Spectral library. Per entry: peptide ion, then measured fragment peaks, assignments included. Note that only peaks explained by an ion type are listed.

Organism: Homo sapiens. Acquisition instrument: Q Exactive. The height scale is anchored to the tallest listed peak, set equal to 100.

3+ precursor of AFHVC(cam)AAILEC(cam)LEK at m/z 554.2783
(120.080,21.6) = immonium F
(129.101,15.2) = y(1)-H2O
(130.085,6.5) = y(1)-NH3
(133.043,29.6) = immonium C(cam)
(147.112,14.4) = y(1)
(199.180,53.4) = int IL-CO
(215.139,7.8) = int LE-CO
(227.175,21.3) = int IL
(243.133,15.0) = int LE
(258.144,15.1) = y(2)-H2O
(272.069,7.5) = int EC(cam)-H2O
(274.121,12.0) = int C(cam)L
(276.155,21.2) = y(2)
(290.081,8.9) = int EC(cam)
(343.658,18.4) = b(6)²⁺
(356.174,28.6) = b(3)
(357.171,11.2) = b(3) 13C
(385.154,12.5) = int LEC(cam)-H2O
(389.238,20.4) = y(3)
(403.163,37.8) = int LEC(cam)
(455.239,21.3) = b(4)
(516.247,6.9) = int ILEC(cam)
(549.267,31.8) = y(4)
(615.271,19.0) = b(5)
(660.302,18.2) = y(5)-H2O
(661.314,6.7) = y(5)-H2O 13C
(678.311,70.0) = y(5)
(686.306,56.5) = b(6)
(729.351,13.2) = a(7)
(757.341,97.9) = b(7)
(791.395,100.0) = y(6)
(870.429,21.9) = b(8)
(904.482,29.8) = y(7)
Match probability: 99%